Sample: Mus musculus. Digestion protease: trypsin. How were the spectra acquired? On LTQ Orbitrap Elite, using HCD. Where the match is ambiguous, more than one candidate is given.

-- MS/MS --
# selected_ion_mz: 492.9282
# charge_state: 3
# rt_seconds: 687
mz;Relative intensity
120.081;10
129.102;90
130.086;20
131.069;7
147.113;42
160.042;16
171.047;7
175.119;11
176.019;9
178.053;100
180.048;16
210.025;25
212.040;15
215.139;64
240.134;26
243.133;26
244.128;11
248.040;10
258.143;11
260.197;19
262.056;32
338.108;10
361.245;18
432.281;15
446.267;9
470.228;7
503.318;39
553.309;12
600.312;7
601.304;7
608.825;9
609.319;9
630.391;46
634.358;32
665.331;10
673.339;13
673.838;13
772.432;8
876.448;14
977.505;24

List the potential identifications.
LEEKTNQMAATIK
P(correct): 99%

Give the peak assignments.
y1 = 147.11 | y2 = 260.20 | y3 = 361.25 | y4 = 432.28 | y5 = 503.32 | y6 = 634.36 | y9 = 977.51 | y10^2+ = 553.31 | b2 = 243.13 | y1-H2O = 129.10 | y1-NH3 = 130.09 | y11-H2O^2+ = 608.83 | y11-NH3^2+ = 609.32 | y12-H2O^2+ = 673.34 | y12-NH3^2+ = 673.84 | a2 = 215.14 | internal EK-H2O = 240.13 | internal AAT = 244.13 | internal EK = 258.14

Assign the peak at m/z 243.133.
m/z 243.133 is labelled b2, which refers to the first 2 residues (LE), charge 1+.